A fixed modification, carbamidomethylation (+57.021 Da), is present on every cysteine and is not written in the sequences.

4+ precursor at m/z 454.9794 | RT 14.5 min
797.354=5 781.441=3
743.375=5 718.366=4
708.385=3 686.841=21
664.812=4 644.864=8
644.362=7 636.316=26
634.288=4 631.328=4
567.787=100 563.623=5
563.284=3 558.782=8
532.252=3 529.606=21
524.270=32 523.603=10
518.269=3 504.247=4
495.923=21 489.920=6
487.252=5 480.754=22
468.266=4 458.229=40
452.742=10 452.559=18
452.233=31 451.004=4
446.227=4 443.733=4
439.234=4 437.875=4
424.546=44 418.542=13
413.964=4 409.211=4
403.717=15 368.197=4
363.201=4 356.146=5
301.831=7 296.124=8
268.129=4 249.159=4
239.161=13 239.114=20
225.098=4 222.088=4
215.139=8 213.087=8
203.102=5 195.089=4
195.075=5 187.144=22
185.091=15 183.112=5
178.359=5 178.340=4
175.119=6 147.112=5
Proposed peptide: ETTLTHSSGPASYGRPR
Probability: 99%
Modified residues: none
Calculated monoisotopic mass: 1815.8864 Da
Mass error: +1.2 ppm
Backbone bonds with an ion: 12 of 16
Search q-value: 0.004
Measured neutral mass: 1815.888 Da
Order not shown by the fragments: S12-P16
Identified fragments:
- y1, 175.12
- internal TL-28, 187.14
- a2, 203.10
- b2-18, 213.09
- internal TL, 215.14
- internal HS, 225.10
- internal TH, 239.11
- y8^3+, 301.83
- y6^2+, 368.20
- y7^2+, 403.72
- y12^3+, 424.55
- y8-17^2+, 443.73
- y13^3+, 458.23
- y4-17, 468.27
- y9^2+, 480.75
- y14^3+, 495.92
- y10^2+, 524.27
- y15^3+, 529.61
- y11-18^2+, 558.78
- y16^3+, 563.28
- y16^3+ isotope, 563.62
- y11^2+, 567.79
- y5-17, 631.33
- y12^2+, 636.32
- y13^2+, 686.84
- y6-17, 718.37
- y14^2+, 743.38

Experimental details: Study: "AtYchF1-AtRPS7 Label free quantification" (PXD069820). The sample material stems from Arabidopsis thaliana. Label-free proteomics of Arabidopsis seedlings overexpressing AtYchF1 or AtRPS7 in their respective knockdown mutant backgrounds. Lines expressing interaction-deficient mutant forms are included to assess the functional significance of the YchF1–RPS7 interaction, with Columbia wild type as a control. Experimental condition: material: whole seedlings; time: 11 days old. Digested with trypsin. MS instrument: Orbitrap Fusion Lumos | fragmentation: HCD.